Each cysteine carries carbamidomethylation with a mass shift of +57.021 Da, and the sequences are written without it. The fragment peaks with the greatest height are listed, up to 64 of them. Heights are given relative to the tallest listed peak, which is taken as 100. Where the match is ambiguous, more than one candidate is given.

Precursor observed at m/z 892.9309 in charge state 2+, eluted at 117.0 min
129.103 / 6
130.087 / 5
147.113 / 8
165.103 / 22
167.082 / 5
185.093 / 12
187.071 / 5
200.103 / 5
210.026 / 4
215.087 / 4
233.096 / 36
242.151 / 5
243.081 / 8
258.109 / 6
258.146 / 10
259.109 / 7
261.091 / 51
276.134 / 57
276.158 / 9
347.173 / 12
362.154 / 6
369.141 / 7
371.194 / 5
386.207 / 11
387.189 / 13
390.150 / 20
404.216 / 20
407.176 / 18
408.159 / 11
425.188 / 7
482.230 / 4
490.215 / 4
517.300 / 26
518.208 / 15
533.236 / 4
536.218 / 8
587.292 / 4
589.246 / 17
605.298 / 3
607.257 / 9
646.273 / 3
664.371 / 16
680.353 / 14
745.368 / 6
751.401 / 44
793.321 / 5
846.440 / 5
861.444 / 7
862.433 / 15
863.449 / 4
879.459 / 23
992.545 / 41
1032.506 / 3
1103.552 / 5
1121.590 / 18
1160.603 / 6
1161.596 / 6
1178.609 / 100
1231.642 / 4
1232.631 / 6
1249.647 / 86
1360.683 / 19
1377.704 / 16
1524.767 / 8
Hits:
  EMFQAGELQSFLQEK, probability 0.99
PTMs: none; Calculated mass: 1783.8451 Da; Mass error: +1.2 ppm; Backbone bonds with an ion: 13 of 14; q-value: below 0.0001; Order not fixed by the main ion series: E1-M2
What each peak is: y1-18 = 129.103; y1-17 = 130.087; y1 = 147.113; int GE = 187.071; int QA = 200.103; a2 = 233.096; int LQ = 242.151; b2-18 = 243.081; int QE = 258.109; y2-18 = 258.146; b2 = 261.091; int FQ = 276.134; y2 = 276.158; int FQA = 347.173; int ELQ = 371.194; y3-18 = 386.207; y3-17 = 387.189; b3-18 = 390.150; y3 = 404.216; int MFQ = 407.176; b3 = 408.159; y4 = 517.300; b4-18 = 518.208; b4 = 536.218; b5-18 = 589.246; b5 = 607.257; b6-18 = 646.273; y5 = 664.371; y12-18^2+ = 680.353; y6 = 751.401; b7 = 793.321; y7-18 = 861.444; y7-17 = 862.433; y7 = 879.459; y8 = 992.545; y9 = 1121.590; y10-18 = 1160.603; y10 = 1178.609; y11-18 = 1231.642; y11-17 = 1232.631; y11 = 1249.647; y12-17 = 1360.683; y12 = 1377.704; y13 = 1524.767

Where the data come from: The protease here was trypsin. What were the spectra measured on? Q Exactive.